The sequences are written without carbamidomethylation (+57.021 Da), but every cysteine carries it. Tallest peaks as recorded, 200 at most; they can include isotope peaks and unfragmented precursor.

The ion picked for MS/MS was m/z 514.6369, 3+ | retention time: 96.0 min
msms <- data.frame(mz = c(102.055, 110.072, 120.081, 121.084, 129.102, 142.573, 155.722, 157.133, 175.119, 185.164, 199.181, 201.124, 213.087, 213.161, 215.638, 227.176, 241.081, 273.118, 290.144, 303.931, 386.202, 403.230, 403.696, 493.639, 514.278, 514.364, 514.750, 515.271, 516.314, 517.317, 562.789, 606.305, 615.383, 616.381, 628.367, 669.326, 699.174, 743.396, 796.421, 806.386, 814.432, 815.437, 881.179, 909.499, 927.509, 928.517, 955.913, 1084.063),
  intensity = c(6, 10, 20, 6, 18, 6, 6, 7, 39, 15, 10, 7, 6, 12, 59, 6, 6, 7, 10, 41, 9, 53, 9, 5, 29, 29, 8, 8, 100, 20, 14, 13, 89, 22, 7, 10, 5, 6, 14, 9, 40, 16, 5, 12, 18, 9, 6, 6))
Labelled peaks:
m/z 175.12: y1 +R
m/z 290.14: y2 +D
m/z 403.23: y3 +L
m/z 516.31: y4 +L
m/z 615.38: y5 +V
m/z 628.37: b6
m/z 743.40: b7 +D
m/z 814.43: b8 +A
m/z 927.51: b9 +I
m/z 273.12: y2-NH3
m/z 386.20: y3-NH3
m/z 796.42: b8-H2O
m/z 909.50: b9-H2O
m/z 102.06: a1
m/z 185.16: internal-IV-CO
m/z 199.18: internal-LL-CO
m/z 201.12: internal-VT
m/z 213.16: internal-IV
m/z 227.18: internal-LL
m/z 517.32: y4 13C
m/z 616.38: y5 13C
m/z 815.44: b8 13C
m/z 928.52: b9 13C
Candidate: EGLKVTDAIVLLDR (0.99)
Molecular formula: C68H120N18O22; Monoisotopic mass: 1540.8825 Da; Bond coverage: 8 of 13; Measured neutral mass: 1540.889 Da; Order taken from the database: E1-T6

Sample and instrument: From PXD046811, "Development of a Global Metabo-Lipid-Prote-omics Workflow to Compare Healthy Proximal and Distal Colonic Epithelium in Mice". The sample under study is from Mus musculus. Sample details: genotype: wild type; health: healthy. The peptides come from proteins digested with trypsin. Mass spectrometer: Q Exactive HF-X. Fragmentation method: HCD.